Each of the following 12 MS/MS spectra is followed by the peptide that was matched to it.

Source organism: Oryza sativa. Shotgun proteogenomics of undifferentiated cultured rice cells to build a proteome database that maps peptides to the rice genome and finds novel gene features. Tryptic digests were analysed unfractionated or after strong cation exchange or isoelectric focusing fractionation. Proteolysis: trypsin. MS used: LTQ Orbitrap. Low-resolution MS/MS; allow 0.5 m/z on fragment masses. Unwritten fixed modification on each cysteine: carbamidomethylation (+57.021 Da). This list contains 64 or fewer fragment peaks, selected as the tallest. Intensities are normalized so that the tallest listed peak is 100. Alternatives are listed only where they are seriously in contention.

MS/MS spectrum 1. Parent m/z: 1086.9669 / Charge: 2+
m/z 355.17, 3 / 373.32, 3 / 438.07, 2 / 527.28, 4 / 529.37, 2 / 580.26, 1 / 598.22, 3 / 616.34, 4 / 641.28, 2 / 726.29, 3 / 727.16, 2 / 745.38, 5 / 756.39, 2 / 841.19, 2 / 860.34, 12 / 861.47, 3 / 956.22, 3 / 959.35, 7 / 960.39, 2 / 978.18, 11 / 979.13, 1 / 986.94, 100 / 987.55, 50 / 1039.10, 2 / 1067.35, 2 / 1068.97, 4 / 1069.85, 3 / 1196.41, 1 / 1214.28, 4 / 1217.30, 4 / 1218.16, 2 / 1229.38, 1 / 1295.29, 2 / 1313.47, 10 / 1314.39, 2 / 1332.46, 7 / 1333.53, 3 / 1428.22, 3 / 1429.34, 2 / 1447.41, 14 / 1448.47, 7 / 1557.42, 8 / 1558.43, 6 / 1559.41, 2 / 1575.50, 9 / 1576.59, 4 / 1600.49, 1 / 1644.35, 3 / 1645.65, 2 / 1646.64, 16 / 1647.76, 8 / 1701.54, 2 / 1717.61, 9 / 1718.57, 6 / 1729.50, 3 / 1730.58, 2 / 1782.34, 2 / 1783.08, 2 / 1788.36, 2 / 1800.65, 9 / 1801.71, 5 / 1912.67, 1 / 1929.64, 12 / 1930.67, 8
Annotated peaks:
  373.32 y3
  529.37 y5
  616.34 y6
  745.38 y7
  860.34 y8
  959.35 y9
  1217.30 y11
  1332.46 y12
  1447.41 y13
  1575.50 y14
  1646.64 y15
  1717.61 y16
  986.94 y19^2
  527.28 b6
  726.29 b8
  841.19 b9
  956.22 b10
  1214.28 b12
  1313.47 b13
  1428.22 b14
  1644.35 b16
  1701.54 b17
  1800.65 b18
  1929.64 b19
  355.17 y3-H2O
  1067.35 b11-H2O
  1196.41 b12-H2O
  978.18 y19-H2O^2 or y19-NH3^2
  861.47 y8 iso1
  960.39 y9 iso1
  1218.16 y11 iso1
  1333.53 y12 iso1
  1448.47 y13 iso1
  1576.59 y14 iso1
  1647.76 y15 iso1
  1718.57 y16 iso1
  1801.71 b18 iso1
  1930.67 b19 iso1
Plausible peptides:
- AEPSAAAQDDEEVDESGVEPK (0.99)
Error: -6.9 ppm
Bond coverage: 15 of 20
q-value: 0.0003

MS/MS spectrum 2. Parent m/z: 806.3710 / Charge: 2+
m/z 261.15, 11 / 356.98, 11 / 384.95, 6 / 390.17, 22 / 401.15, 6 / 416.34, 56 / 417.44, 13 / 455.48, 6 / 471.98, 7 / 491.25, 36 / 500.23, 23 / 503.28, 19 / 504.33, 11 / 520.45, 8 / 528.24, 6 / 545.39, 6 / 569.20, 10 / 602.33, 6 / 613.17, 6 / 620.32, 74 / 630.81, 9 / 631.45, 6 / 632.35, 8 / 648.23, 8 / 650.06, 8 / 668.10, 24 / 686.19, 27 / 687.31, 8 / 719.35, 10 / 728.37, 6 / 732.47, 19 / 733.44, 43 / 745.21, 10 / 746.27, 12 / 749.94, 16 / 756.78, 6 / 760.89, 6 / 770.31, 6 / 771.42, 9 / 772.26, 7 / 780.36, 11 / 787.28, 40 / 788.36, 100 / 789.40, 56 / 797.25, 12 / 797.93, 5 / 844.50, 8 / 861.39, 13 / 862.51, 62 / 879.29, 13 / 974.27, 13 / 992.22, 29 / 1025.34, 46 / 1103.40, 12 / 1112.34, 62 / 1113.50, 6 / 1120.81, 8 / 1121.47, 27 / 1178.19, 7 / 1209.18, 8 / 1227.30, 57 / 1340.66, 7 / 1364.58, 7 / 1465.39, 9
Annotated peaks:
  491.25 y5
  620.32 y6
  733.44 y7
  862.51 y8
  1025.34 y9
  1112.34 y10
  1227.30 y11
  1340.66 y12
  728.37 y13^2
  756.78 y14^2
  384.95 b4
  500.23 b5
  879.29 b8
  992.22 b9
  1121.47 b10
  1364.58 b13
  1465.39 b14
  602.33 y6-H2O
  844.50 y8-H2O
  719.35 y13-H2O^2
  569.20 b6-H2O
  861.39 b8-H2O
  974.27 b9-H2O
  1103.40 b10-H2O
  356.98 a4
  797.25 precursor-H2O^2
  1113.50 y10 iso1
Plausible peptides:
- VGDLDSYEIEGGETK (0.99)
Error: -2.3 ppm
Bond coverage: 12 of 14
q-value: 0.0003

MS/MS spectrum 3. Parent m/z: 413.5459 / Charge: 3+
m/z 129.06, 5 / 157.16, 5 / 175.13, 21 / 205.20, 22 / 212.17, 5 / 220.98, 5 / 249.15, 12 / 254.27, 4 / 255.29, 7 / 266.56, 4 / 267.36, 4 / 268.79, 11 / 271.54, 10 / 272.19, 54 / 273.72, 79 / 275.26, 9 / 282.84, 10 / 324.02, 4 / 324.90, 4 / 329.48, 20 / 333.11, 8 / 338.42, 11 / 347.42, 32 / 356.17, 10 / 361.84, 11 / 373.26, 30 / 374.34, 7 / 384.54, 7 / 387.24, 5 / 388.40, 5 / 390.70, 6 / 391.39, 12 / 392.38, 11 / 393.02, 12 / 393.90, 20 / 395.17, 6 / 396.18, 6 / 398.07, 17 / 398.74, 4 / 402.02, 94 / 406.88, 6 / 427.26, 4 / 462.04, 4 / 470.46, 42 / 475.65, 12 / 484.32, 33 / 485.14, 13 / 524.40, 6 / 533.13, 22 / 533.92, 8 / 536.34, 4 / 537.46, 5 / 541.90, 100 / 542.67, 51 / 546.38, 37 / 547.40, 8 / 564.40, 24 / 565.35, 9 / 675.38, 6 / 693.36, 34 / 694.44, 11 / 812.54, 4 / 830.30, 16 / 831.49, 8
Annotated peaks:
  175.13 y1
  272.19 y2
  546.38 y4
  541.90 y8^2
  361.84 y8^3
  427.26 b4
  564.40 b5
  282.84 b5^2
  693.36 b6
  347.42 b6^2
  830.30 b7
  484.32 b8^2
  129.06 a2
  205.20 y3^2 or b4-H2O^2
  271.54 y6^3 or b7-H2O^3
  273.72 y4^2 or b5-H2O^2
  338.42 y5^2 or b6-H2O^2
  547.40 y4 iso1
  565.35 b5 iso1
  694.44 b6 iso1
  831.49 b7 iso1
Plausible peptides:
- GVNRHEHHPR (0.99)
Error: -1.5 ppm
Bond coverage: 7 of 9
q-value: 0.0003

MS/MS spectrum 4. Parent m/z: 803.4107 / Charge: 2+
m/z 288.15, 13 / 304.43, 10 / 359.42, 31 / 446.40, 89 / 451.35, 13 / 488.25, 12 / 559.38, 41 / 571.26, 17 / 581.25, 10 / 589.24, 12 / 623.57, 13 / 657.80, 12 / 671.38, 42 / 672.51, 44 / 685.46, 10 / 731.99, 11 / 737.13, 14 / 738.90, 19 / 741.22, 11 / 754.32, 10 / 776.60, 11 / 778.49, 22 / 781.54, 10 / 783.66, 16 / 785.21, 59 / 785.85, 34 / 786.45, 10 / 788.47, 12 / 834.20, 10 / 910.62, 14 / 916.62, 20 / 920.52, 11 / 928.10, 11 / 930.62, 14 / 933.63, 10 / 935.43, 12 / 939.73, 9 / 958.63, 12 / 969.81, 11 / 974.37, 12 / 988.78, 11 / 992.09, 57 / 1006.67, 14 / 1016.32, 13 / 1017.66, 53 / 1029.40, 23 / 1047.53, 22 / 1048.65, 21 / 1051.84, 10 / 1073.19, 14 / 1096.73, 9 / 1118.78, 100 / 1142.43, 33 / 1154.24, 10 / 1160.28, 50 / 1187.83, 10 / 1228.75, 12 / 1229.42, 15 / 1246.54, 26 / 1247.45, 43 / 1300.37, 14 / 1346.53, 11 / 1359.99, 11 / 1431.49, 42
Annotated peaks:
  288.15 y2
  359.42 y3
  446.40 y4
  559.38 y5
  672.51 y6
  930.62 y8
  1017.66 y9
  1118.78 y10
  1246.54 y11
  1359.99 y12
  488.25 b4
  589.24 b5
  1047.53 b9
  1247.45 b11
  1228.75 y11-H2O
  571.26 b5-H2O
  788.47 b7-NH3
  1029.40 b9-H2O
Plausible peptides:
- MDIQTSEELLSAIR (0.99)
Error: -0.7 ppm
Bond coverage: 10 of 13
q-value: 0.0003

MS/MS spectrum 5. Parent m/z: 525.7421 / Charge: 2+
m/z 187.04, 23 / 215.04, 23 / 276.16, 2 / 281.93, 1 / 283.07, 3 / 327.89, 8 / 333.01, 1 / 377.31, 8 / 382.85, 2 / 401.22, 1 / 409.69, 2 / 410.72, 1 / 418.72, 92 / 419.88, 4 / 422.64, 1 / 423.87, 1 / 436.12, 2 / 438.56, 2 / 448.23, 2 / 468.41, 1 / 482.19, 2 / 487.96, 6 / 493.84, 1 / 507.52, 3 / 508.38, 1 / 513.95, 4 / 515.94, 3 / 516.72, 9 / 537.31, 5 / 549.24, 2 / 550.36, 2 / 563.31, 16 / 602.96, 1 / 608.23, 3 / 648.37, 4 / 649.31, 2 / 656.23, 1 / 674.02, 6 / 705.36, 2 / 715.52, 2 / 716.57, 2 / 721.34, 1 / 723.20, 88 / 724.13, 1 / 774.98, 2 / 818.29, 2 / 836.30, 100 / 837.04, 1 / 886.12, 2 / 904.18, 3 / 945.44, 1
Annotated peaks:
  276.16 y2
  377.31 y3
  563.31 y5
  723.20 y6
  836.30 y7
  418.72 y7^2
  215.04 b2
  327.89 b3
  487.96 b4
  674.02 b6
  904.18 b8
  818.29 y7-H2O
  409.69 y7-H2O^2
  886.12 b8-H2O
  187.04 a2
  516.72 precursor-H2O^2
  724.13 y6 iso1
Plausible peptides:
- DVICDATEK (0.99)
Error: -0.3 ppm
Bond coverage: 6 of 8
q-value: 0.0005

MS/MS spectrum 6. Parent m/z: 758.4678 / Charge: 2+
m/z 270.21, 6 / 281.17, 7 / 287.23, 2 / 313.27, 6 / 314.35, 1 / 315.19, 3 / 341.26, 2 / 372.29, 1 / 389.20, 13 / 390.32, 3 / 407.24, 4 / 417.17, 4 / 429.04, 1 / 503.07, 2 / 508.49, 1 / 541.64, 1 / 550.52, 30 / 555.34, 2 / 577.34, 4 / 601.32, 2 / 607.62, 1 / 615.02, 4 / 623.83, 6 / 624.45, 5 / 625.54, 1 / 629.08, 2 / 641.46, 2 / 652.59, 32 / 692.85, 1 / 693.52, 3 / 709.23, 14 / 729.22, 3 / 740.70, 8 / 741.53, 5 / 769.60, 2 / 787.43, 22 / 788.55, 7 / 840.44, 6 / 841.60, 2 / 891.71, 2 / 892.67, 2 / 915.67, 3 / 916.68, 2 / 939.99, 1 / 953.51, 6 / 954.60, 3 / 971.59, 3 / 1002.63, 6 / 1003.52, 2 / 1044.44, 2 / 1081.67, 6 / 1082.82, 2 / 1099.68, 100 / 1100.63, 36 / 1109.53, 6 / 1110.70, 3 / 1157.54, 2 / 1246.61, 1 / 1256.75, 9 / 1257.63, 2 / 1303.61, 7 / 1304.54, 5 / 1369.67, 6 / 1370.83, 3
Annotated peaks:
  407.24 y3
  577.34 y5
  787.43 y7
  915.67 y8
  1002.63 y9
  1099.68 y10
  550.52 y10^2
  623.83 y11^2
  1303.61 y12
  652.59 y12^2
  709.23 y13^2
  270.21 b3
  417.17 b4
  729.22 b7
  1109.53 b11
  1256.75 b12
  1369.67 b13
  389.20 a4 or y3-H2O
  788.55 y7 iso1
  916.68 y8 iso1
  1003.52 y9 iso1
  1100.63 y10 iso1
  1110.70 b11 iso1
  1257.63 b12 iso1
  1304.54 y12 iso1
  1370.83 b13 iso1
Plausible peptides:
- VLGFPSKPIGLFIK (0.99)
Error: -0.9 ppm
Bond coverage: 11 of 13
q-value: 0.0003

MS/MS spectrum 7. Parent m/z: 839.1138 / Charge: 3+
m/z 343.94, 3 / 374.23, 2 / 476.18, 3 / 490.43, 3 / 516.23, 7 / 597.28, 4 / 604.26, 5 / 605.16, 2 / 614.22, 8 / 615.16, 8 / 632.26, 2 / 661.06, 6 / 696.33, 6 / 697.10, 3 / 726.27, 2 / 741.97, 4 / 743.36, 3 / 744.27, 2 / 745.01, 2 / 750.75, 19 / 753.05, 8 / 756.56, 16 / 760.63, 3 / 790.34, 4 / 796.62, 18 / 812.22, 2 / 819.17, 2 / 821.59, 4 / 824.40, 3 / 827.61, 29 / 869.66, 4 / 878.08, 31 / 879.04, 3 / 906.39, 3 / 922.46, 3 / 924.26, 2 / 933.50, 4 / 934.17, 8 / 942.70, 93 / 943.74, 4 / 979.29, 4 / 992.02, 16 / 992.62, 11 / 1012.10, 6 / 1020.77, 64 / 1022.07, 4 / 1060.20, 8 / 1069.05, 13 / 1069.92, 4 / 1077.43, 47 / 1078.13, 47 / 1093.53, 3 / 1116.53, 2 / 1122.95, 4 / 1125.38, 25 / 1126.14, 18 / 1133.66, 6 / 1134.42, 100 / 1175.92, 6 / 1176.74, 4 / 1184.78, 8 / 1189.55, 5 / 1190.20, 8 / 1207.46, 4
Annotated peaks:
  374.23 y4
  922.46 y9
  1093.53 y11
  661.06 y13^2
  696.33 y14^2
  753.05 y15^2
  796.62 y16^2
  878.08 y17^2
  942.70 y18^2
  992.02 y19^2
  1020.77 y20^2
  1077.43 y21^2
  1134.42 y22^2
  756.56 y22^3
  1184.78 y23^2
  476.18 b4
  632.26 b6
  1125.38 y22-H2O^2
  516.23 b5-NH3
  614.22 b6-H2O
  743.36 b7-H2O
  906.39 b8-H2O
  750.75 y22-H2O^3 or y22-NH3^3
Plausible peptides:
- FTLNGVEYSLAINNGPNSLHGGLK (0.99)
Error: +13.1 ppm
Bond coverage: 14 of 23
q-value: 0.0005

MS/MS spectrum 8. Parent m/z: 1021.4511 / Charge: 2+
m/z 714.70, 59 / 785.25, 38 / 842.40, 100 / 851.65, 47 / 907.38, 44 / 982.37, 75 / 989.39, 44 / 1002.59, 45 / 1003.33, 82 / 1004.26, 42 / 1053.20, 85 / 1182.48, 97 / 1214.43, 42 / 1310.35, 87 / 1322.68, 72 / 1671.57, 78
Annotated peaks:
  851.65 y7
  982.37 y8
  1053.20 y9
  1182.48 y10
  1310.35 y12
  1671.57 y15
  989.39 b10
  1322.68 b13
  842.40 b9-H2O
Plausible peptides:
- SGLIDDMGAEAMMMEALEK (0.90)
Error: +0.0 ppm
Bond coverage: 7 of 18
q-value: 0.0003

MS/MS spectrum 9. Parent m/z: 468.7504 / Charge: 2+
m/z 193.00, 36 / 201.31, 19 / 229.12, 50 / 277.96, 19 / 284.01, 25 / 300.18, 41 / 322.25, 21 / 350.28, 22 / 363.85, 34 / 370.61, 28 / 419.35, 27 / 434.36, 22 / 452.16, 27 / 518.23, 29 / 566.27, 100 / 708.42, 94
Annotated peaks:
  322.25 y2
  419.35 y3
  566.27 y4
  284.01 y4^2
  708.42 y6
  229.12 b2
  300.18 b3
  518.23 b5
Plausible peptides:
- DIAAFPFR (0.99)
Error: -0.3 ppm
Bond coverage: 5 of 7
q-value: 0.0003

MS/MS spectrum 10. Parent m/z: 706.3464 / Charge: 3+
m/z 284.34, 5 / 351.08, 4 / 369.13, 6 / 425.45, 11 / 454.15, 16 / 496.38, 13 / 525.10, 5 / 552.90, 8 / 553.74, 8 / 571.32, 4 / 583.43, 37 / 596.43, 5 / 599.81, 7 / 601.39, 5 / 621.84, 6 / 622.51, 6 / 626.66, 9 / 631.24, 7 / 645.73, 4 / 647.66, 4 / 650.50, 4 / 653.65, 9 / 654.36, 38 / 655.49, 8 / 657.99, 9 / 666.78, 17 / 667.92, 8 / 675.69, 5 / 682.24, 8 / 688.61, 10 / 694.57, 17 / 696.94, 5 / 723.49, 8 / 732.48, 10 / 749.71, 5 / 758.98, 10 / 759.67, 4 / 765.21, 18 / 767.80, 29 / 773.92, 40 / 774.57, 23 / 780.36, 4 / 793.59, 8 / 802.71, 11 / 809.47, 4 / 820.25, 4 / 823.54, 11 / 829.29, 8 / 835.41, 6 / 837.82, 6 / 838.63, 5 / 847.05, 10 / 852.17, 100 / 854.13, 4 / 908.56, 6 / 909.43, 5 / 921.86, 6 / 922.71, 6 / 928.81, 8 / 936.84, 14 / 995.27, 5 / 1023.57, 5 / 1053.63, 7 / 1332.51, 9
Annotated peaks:
  425.45 y3
  496.38 y4
  583.43 y5
  654.36 y6
  1053.63 y11
  773.92 y15^2
  823.54 y16^2
  852.17 y17^2
  908.56 y18^2
  571.32 b6
  732.48 b15^2
  847.05 b18^2
  765.21 y15-H2O^2
  758.98 b16-H2O^2
  802.71 b17-H2O^2
  767.80 b16^2 or y7
  655.49 y6 iso1
Plausible peptides:
- EDGLGVENIHGSAAIASAYSR (0.99)
Error: -0.5 ppm
Bond coverage: 9 of 20
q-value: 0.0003

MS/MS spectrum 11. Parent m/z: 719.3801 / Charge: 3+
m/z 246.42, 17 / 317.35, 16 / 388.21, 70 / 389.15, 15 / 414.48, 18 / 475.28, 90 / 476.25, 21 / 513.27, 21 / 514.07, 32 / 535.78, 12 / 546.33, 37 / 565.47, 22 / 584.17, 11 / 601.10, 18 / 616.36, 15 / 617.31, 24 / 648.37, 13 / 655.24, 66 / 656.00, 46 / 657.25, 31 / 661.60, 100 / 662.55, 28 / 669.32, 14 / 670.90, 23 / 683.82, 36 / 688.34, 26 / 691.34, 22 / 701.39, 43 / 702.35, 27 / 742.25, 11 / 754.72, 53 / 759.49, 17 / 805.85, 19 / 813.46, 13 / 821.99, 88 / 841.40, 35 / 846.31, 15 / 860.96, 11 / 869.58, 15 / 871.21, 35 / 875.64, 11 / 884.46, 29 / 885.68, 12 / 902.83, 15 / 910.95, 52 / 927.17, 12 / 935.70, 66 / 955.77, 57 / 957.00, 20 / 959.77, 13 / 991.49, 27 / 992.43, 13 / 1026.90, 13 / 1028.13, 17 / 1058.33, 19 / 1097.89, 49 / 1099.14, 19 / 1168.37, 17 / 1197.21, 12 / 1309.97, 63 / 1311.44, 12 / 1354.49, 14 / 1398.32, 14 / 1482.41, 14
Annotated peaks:
  388.21 y4
  475.28 y5
  546.33 y6
  617.31 y7
  688.34 y8
  759.49 y9
  846.31 y10
  565.47 y13^2
  601.10 y14^2
  821.99 y18^2
  871.21 y19^2
  935.70 y20^2
  805.85 b16^2
  841.40 b17^2
  955.77 b20^2
  991.49 b21^2
  648.37 y15-H2O^2
  389.15 y4 iso1
  476.25 y5 iso1
Plausible peptides:
- (ac)-MLQVEEALAAVLSAAAASAAAR (0.99)
Error: -5.7 ppm
Bond coverage: 14 of 21
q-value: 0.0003

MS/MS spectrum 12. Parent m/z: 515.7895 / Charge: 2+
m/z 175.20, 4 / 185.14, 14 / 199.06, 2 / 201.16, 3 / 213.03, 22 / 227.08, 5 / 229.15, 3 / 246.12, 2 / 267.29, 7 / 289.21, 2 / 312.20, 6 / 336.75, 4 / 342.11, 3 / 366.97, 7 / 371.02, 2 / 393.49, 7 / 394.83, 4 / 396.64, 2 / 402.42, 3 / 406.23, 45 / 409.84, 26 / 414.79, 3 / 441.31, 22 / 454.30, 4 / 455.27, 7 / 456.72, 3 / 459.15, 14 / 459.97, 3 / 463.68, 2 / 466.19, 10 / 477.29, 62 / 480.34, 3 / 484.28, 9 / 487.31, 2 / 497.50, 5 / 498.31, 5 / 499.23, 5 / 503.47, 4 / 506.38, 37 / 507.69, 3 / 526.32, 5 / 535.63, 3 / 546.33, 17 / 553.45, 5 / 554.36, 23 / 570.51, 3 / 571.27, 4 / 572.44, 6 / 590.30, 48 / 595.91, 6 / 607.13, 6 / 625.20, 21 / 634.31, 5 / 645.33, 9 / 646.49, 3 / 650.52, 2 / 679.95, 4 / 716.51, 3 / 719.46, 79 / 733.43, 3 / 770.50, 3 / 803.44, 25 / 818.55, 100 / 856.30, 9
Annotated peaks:
  175.20 y1
  246.12 y2
  406.23 y3
  477.29 y4
  590.30 y5
  719.46 y6
  818.55 y7
  409.84 y7^2
  466.19 y8^2
  213.03 b2
  312.20 b3
  441.31 b4
  554.36 b5
  625.20 b6
  856.30 b8
  229.15 y2-NH3
  185.14 a2
  506.38 precursor-H2O^2
Plausible peptides:
- VLVEIACAR (0.99)
Error: +0.3 ppm
Bond coverage: 8 of 8
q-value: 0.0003